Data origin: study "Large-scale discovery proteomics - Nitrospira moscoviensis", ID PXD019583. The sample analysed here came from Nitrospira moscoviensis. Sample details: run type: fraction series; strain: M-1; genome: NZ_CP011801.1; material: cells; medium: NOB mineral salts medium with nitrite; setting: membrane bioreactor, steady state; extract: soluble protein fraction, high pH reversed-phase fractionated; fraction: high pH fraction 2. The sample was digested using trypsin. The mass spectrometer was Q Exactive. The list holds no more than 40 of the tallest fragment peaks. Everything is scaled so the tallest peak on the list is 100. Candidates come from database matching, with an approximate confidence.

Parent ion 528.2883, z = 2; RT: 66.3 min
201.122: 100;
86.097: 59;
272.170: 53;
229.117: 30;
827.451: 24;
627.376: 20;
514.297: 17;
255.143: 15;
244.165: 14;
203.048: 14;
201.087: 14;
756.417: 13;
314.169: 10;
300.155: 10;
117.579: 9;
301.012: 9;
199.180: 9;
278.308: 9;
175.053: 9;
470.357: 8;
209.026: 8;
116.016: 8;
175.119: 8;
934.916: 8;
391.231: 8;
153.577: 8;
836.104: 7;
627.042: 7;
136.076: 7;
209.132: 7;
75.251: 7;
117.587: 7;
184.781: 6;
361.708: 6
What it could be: {"DIAEILEPR": 0.99}
PTMs: none | Molecular formula: C46H78N12O16 | Precursor error: -3.6 ppm | From protein: Cell division protein FtsA (ftsA, A0A0K2G7Y0) | Location: 294-302 | Taxon: Nitrospira moscoviensis | Measured neutral mass: 1054.562 Da | Residues whose order the peaks leave open: D1-I2, L6-E7
Peak labels:
- 175.119: y1 +R
- 272.170: y2 +P
- 514.297: y4 +LE
- 627.376: y5 +I
- 756.417: y6 +E
- 827.451: y7 +A
- 229.117: b2 +DI
- 300.155: b3 +A
- 255.143: y2-NH3
- 201.122: a2
- 201.087: int. AE
- 314.169: int. IAE
- 86.097: L/I immonium